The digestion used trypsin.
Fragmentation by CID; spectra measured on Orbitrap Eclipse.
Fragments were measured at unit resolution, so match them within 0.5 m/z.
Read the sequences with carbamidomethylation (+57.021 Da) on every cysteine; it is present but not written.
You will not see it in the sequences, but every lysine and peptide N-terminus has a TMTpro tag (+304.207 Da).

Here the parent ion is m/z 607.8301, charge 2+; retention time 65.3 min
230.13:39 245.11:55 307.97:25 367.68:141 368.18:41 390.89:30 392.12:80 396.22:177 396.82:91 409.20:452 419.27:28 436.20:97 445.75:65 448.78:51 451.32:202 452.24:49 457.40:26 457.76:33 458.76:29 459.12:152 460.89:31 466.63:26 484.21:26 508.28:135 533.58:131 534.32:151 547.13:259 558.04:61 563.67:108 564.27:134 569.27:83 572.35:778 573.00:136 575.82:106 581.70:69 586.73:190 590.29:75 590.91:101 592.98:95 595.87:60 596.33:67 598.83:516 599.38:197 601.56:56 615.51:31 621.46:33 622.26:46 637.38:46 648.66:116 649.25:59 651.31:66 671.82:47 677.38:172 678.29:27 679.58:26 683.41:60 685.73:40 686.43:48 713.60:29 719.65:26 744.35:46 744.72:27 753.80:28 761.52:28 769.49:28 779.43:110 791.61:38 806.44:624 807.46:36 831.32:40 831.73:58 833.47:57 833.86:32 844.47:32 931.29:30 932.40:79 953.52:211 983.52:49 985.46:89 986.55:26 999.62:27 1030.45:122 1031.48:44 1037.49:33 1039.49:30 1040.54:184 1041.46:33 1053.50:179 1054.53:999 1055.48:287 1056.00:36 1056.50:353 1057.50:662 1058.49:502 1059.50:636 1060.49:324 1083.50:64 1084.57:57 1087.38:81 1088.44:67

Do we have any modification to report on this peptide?
None.

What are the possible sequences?
MQIEFSR
Estimated probability: 0.99

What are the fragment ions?
mz,ion
245.11,y2-NH3
392.12,y3-NH3
409.20,y3
436.20,b1
564.27,b2
598.83,prec-H2O++
651.31,y5
677.38,b3
678.29,b3 M+1
779.43,y6
806.44,b4
807.46,b4 M+1
953.52,b5
1040.54,b6
1041.46,b6 M+1

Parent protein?
2-isopropylmalate synthase (leuA, A0ABY3WQZ7), residues 437 to 443.

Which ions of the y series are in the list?
y3, y5 and y6.